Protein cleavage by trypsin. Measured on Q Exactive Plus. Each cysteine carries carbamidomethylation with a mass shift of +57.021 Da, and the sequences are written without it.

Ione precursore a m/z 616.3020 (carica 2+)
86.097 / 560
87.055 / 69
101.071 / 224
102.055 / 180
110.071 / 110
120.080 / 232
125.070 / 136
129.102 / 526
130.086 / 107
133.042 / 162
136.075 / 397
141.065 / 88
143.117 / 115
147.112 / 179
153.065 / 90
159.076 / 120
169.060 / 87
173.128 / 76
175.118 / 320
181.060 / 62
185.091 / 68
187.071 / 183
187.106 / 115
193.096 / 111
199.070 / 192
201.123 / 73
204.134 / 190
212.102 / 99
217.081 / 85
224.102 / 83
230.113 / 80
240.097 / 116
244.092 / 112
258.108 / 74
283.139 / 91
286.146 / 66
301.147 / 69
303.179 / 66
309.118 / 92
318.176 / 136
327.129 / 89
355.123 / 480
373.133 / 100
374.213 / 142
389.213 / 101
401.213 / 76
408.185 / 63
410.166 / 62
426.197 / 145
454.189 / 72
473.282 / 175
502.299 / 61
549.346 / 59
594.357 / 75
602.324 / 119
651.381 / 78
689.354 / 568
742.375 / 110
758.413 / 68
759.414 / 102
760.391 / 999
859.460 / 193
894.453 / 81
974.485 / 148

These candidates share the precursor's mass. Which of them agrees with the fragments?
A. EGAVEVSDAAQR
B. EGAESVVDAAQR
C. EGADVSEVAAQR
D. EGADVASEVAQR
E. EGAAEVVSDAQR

Answer: D

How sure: 0.99
Matched peaks: y1 175.118, y2 303.179, y3 374.213, y4 473.282, y5 602.324, y6 689.354, y7 760.391, y8 859.460, y9 974.485, b2 187.071, b3 258.108, b4 373.133, y7-H2O 742.375, b2-H2O 169.060, b3-H2O 240.097, b4-H2O 355.123, b5-H2O 454.189, a1 102.055, a2 159.076, a3 230.113, int. SE-H2O 199.070, int. SE 217.081, int. GAD 244.092, Q immonium 101.071